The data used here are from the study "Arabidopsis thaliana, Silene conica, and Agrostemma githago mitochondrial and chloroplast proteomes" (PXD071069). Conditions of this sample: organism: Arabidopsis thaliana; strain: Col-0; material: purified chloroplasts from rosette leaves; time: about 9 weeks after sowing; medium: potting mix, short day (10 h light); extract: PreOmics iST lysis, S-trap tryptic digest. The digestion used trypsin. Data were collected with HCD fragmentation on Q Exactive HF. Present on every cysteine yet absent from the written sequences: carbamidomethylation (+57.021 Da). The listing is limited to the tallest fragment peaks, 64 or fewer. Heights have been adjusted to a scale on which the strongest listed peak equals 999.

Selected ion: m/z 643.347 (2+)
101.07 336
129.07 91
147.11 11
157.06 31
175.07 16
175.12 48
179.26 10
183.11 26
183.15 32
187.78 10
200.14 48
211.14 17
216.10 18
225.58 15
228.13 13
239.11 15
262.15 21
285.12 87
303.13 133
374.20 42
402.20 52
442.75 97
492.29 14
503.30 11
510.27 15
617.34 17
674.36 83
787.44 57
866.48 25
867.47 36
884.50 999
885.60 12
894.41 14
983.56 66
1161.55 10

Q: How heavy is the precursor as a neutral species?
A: Take the m/z, subtract 1.00728, multiply what remains by 2, and you get 1284.679 Da.

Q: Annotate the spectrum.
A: y1 +R = 175.12 | y2 +S = 262.15 | y5 +NQI = 617.34 | y6 +G = 674.36 | y7 +L = 787.44 | y8 +P = 884.50 | y8²⁺ = 442.75 | y9 +V = 983.56 | y9²⁺ = 492.29 | b2 +SS = 175.07 | b3 +Q = 303.13 | b4 +V = 402.20 | y8-H2O = 866.48 | y8-NH3 = 867.47 | b2-H2O = 157.06 | b3-H2O = 285.12 | a4 = 374.20 | int. PL-CO = 183.15 | int. QV-CO = 200.14 | int. PL = 211.14 | int. SQ = 216.10 | int. QV = 228.13 | int. PLGNQ = 510.27 | imm(Q) = 101.07

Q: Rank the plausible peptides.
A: SSQVPLGNQISR
Posterior probability: 99%

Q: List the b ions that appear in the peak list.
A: b2, b3 and b4.

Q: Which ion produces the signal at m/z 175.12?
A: The peak at m/z 175.12 is y1: the last residue (R), charge 1+.